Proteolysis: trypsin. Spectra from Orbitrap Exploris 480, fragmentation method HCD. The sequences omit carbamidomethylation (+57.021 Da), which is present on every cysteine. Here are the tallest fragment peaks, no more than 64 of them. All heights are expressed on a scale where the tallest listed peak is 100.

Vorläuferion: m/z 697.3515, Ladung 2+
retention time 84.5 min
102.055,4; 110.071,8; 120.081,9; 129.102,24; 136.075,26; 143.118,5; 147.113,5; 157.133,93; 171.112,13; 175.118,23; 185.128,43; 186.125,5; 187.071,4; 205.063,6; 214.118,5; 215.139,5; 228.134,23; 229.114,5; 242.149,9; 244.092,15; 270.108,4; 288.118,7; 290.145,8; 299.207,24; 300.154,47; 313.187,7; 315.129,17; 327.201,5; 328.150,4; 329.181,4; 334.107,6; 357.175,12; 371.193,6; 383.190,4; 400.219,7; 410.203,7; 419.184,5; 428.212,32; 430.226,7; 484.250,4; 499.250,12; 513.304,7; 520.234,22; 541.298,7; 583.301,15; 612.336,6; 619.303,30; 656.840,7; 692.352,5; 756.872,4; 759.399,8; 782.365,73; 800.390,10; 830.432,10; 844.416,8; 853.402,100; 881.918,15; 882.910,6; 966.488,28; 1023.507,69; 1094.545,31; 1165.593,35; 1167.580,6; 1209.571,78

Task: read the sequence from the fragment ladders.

Neutral mass 1392.688 Da (precursor m/z 697.3515, 2+).

y series, C-terminal residue first, counted from water plus a proton (19.018):
y1 175.118: +156.100 = R
y2 290.145: +115.027 = D
y3 419.184: +129.039 = E
y4 520.234: +101.050 = T
y5 619.303: +99.069 = V
y6 782.365: +163.062 = Y
y7 853.402: +71.037 = A
y8 966.488: +113.086 = L/I
y9 1023.507: +57.019 = G
y10 1094.545: +71.038 = A
y11 1209.571: +115.026 = D
Final y -> MH+: 184.12 = possibly A + L/I (order not shown)

Start at 1.007 (a proton) and follow the b series from the N-terminus:
b2 185.128: +184.121 = possibly A + L/I (order not shown)
b3 300.154: +115.026 = D
b4 371.193: +71.039 = A
b5 428.212: +57.019 = G
b6 541.298: +113.086 = L/I
b7 612.336: +71.038 = A

Sequence with mass gaps: {184.121}DAGLAYVTEDR. L is written for L/I.

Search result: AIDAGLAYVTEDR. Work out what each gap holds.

AI accounts for the 184.121 gap (calc. 184.121).
Its calculated mass is 1392.689 Da, and the precursor gives 1392.688.

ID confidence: firm
Fragment annotation: y(7) = 853.402; a(2) = 157.133; y(11) = 1209.571; y(6) = 782.365; y(9) = 1023.507; b(3) = 300.154; b(2) = 185.128; b(5) = 428.212; y(10) = 1094.545; y(5) = 619.303; y(8) = 966.488; immonium Y = 136.075; y(1) = 175.118; y(4) = 520.234; internal DAG = 244.092; internal IDAG = 357.175; internal AGL = 242.149; y(2) = 290.145; b(6) = 541.298; a(5) = 400.219; b(5)-18 = 410.203; internal AGLA = 313.187; a(6) = 513.304; b(7) = 612.336; b(4) = 371.193; y(3) = 419.184; immonium E = 102.055; internal DA = 187.071
Probably co-isolated: LGGVYSEAFPTHAEALEAAR (3+), giving b(2) = 171.112; b(3) = 228.134; b(4) = 327.201; y(7) = 759.399; y(8) = 830.432; y(11) = 1165.593